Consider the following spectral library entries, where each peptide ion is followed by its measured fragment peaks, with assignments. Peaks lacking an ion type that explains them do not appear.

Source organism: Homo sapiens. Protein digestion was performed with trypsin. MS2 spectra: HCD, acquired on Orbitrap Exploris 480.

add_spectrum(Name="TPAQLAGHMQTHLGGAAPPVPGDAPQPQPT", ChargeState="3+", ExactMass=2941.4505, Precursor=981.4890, ions=[(198.124,120,"internal-PQ-28"),(199.108,52,"b2"),(217.118,999,"y2"),(226.119,959,"internal-PQ"),(270.109,76,"internal-PGD"),(294.181,178,"internal-PPV"),(297.156,52,"internal-PAQ"),(341.145,167,"internal-PGDA"),(398.204,45,"b4"),(425.203,62,"y4-17"),(438.200,36,"internal-PGDAP"),(442.230,289,"y4"),(451.230,111,"internal-PQPQ"),(563.282,129,"internal-PPVPGD"),(566.256,264,"internal-PGDAPQ"),(637.309,43,"b12(2+)"),(667.341,80,"y6"),(693.849,33,"b13(2+)"),(750.874,62,"b15(2+)"),(776.404,40,"b8"),(786.391,149,"b16(2+)"),(821.909,308,"b17(2+)"),(870.438,74,"b18(2+)"),(907.450,33,"b9"),(918.965,33,"b19(2+)"),(968.496,251,"b20(2+)"),(1007.480,135,"y10"),(1035.501,37,"b10"),(1103.053,69,"b23(2+)"),(1138.571,100,"b24(2+)"),(1251.124,88,"b26(2+)"),(1273.613,58,"b12"),(1300.653,60,"y13"),(1386.696,73,"b13"),(1571.774,110,"b16"),(1624.802,41,"b17-18"),(1642.815,471,"b17"),(1935.983,126,"b20")])
Estimated probability: 0.99

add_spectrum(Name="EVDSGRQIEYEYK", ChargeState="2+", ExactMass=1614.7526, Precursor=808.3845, ions=[(129.102,406,"y1-18"),(130.086,267,"y1-17"),(136.076,742,"immonium Y"),(147.113,517,"y1"),(201.123,276,"a2"),(211.108,56,"b2-18"),(229.118,59,"b2"),(265.118,58,"internal-EY-28"),(275.103,22,"internal-EY-18"),(292.165,95,"y2-18"),(293.113,99,"internal-EY"),(293.152,23,"y2-17"),(310.176,787,"y2"),(326.134,42,"b3-18"),(421.208,140,"y3-18"),(439.218,94,"y3"),(498.741,24,"b9-18(2+)"),(507.744,49,"b9(2+)"),(589.275,27,"b10(2+)"),(602.281,182,"y4"),(636.814,291,"y10(2+)"),(644.298,51,"b6"),(694.327,73,"y11(2+)"),(731.324,83,"y5"),(743.862,61,"y12(2+)"),(754.349,33,"b7-18"),(772.358,65,"b7"),(799.378,241,"precursor-18(2+)"),(844.401,26,"y6"),(857.447,73,"a8"),(867.431,50,"b8-18"),(885.441,136,"b8"),(972.463,28,"y7"),(986.488,70,"a9"),(996.474,119,"b9-18"),(1014.484,511,"b9"),(1149.552,93,"a10"),(1159.540,52,"b10-18"),(1177.548,282,"b10"),(1185.586,29,"y9"),(1272.617,54,"y10"),(1278.594,280,"a11"),(1288.579,124,"b11-18"),(1306.590,999,"b11"),(1370.619,41,"y11-17"),(1387.651,129,"y11"),(1441.660,132,"a12"),(1451.652,30,"b12-18"),(1469.653,221,"b12")])
Estimated probability: 0.99

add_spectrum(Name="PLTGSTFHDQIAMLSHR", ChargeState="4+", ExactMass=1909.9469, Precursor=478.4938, ions=[(120.081,447,"immonium F"),(131.081,69,"internal-TG-28"),(156.592,75,"y2(2+)"),(158.092,62,"y1-17"),(159.076,102,"internal-TG"),(175.119,570,"y1"),(183.149,999,"a2"),(187.144,88,"internal-LT-28"),(200.108,94,"y3(2+)"),(211.144,431,"b2"),(215.139,67,"internal-LT"),(225.098,103,"internal-SH"),(253.093,84,"internal-HD"),(256.651,68,"y4(2+)"),(295.150,69,"y2-17"),(312.180,219,"y2"),(382.184,88,"y3-17"),(399.209,906,"y3"),(421.214,60,"b8(2+)"),(512.293,680,"y4"),(533.750,225,"b10-18(2+)"),(542.755,606,"b10(2+)"),(599.299,120,"b11(2+)"),(604.302,139,"y10(2+)"),(626.309,63,"y5-17"),(643.333,598,"y5"),(714.369,472,"y6"),(800.388,137,"b15(2+)"),(827.459,102,"y7"),(850.909,76,"y15(2+)"),(938.475,58,"y8-17"),(955.510,93,"y8"),(956.457,87,"b9"),(1070.545,156,"y9"),(1084.510,83,"b10")])
Estimated probability: 0.99